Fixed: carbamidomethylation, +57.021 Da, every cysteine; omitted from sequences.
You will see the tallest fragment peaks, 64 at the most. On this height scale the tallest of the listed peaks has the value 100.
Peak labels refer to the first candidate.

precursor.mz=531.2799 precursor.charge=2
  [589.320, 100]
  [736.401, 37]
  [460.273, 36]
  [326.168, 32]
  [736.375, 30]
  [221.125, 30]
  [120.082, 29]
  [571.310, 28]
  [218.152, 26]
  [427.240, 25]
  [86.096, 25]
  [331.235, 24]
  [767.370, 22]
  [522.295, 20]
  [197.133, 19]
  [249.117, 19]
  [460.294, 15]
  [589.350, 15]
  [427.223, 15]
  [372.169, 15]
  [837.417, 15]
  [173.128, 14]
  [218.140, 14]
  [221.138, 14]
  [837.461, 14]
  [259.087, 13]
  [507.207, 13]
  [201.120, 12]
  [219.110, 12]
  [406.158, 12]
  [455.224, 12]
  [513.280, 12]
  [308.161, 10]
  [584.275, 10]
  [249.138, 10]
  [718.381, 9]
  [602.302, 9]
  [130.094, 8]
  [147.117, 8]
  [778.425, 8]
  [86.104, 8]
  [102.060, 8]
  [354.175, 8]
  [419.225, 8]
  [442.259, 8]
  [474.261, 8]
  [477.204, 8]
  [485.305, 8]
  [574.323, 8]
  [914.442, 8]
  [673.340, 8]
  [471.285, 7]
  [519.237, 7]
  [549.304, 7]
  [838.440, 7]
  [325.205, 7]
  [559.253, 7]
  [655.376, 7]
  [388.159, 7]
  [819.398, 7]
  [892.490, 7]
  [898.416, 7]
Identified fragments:
589.320	y5+
736.401	y6+
460.273	y4+
326.168	b3+
120.082	imm(F)
571.310	y5-H2O+
218.152	y2+
86.096	imm(L/I)
331.235	y3+
201.120	y2-NH3+
455.224	b4-H2O+
308.161	b3-H2O+
584.275	b5-H2O+
718.381	y6-H2O+
419.225	y7++
442.259	y4-H2O+
898.416	b8-NH3+
Putative peptide: [Gln->pyro-Glu]-QLTFEEIAK 99%
Mods: cyclisation to pyroglutamate on the N-terminus; Formula: C49H76N10O16; Calculated monoisotopic mass: 1060.5441 Da; Error: +1.1 ppm; Explained intensity: 43%; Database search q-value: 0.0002; Taxon: Homo sapiens; Precursor neutral mass: 1060.545 Da; Order taken from the database: Q1-L2, A8-K9

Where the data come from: The sample originates from Homo sapiens. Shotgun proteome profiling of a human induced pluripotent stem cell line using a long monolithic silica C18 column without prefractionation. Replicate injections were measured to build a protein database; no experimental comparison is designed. The sample: material: induced pluripotent stem cells; strain: 32R1-P32. The digestion used trypsin. MS instrument: TripleTOF 5600.